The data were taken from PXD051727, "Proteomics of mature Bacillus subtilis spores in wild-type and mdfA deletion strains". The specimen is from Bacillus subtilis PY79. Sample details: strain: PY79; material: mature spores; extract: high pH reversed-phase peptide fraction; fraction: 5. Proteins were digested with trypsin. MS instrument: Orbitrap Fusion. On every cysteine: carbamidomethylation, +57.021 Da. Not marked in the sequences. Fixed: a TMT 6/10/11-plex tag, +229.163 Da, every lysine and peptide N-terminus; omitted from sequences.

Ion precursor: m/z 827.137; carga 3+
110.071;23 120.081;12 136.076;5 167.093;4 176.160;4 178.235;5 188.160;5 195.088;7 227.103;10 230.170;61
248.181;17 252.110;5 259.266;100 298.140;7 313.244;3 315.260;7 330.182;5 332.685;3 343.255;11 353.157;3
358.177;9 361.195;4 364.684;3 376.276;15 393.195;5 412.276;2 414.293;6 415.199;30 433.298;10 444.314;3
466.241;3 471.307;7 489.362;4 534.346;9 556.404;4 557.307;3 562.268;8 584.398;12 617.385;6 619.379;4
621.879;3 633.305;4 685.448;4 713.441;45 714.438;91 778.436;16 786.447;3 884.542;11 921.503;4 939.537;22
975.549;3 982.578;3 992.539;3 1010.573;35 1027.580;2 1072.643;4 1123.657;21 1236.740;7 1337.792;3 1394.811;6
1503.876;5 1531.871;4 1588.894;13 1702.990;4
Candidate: LAGLEPEALLTGHGIPM(+15.99)TGK (confident)
Calculated mass: 2478.3922 Da
Share of listed intensity explained: 65%
Cleavages seen: 16 of 19
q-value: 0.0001
Protein match: Probable metallo-hydrolase YflN (yflN, O34409)
Peak annotations: 110.071 (immonium H), 230.170 (tag ion), 252.110 (int GHG), 298.140 (int PEA), 315.260 (a1), 332.685 (y4-NH3^2), 343.255 (b1), 353.157 (int TGHG), 376.276 (y1), 414.293 (b2), 415.199 (int GIPM(+15.99)), 433.298 (y2), 534.346 (y3), 556.404 (a4), 584.398 (b4), 617.385 (y4-CH4SO), 685.448 (a5), 713.441 (b5), 714.438 (y5-CH4SO), 778.436 (y5), 884.542 (y7-CH4SO), 939.537 (b7), 982.578 (a8), 1010.573 (b8), 1123.657 (b9), 1236.740 (b10), 1337.792 (b11), 1394.811 (b12), 1503.876 (a13), 1531.871 (b13), 1588.894 (b14)